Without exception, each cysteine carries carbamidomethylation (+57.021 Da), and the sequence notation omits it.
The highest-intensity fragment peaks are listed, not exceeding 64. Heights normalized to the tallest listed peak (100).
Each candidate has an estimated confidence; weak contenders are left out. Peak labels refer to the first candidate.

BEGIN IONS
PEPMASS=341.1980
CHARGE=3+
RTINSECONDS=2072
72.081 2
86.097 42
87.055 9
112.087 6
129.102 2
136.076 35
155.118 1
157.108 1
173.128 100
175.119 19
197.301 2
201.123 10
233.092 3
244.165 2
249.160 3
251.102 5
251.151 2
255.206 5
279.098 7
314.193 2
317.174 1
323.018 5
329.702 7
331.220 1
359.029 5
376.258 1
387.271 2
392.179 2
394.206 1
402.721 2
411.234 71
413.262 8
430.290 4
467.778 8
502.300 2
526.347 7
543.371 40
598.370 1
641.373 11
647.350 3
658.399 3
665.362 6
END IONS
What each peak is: 175.119 is y1, 331.220 is y2, 430.290 is y3, 543.371 is y4, 658.399 is y5, 329.702 is y5++, 411.234 is y6++, 467.778 is y7++, 201.123 is b2, 157.108 is y1-H2O, 314.193 is y2-NH3, 413.262 is y3-NH3, 526.347 is y4-NH3, 641.373 is y5-NH3, 402.721 is y6-NH3++, 173.128 is a2, 251.102 is internal YD-CO, 279.098 is internal YD, 392.179 is internal LYD, 72.081 is Imm-V, 86.097 is Imm-L/I, 112.087 is Imm-R-NH3, 136.076 is Imm-Y
Leading candidate: SLYDIVRR
ID confidence: 99%
Modifications: none | Intensity explained: 87% | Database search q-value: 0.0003 | Source protein: Alpha-1,4 glucan phosphorylase (SMACR_09126, A0A8S8ZGG3) | Stretches of unproven order: none

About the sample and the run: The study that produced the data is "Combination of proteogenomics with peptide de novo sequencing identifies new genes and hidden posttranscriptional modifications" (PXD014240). Organism: Sordaria macrospora. Recorded for this sample: strain: R19027 (wild type); genotype: wild type; genome: PRJNA391581; material: mycelium; time: 7 days; medium: BMM liquid medium; method: trypsin digestion, pH 8. The proteins underwent trypsin digestion.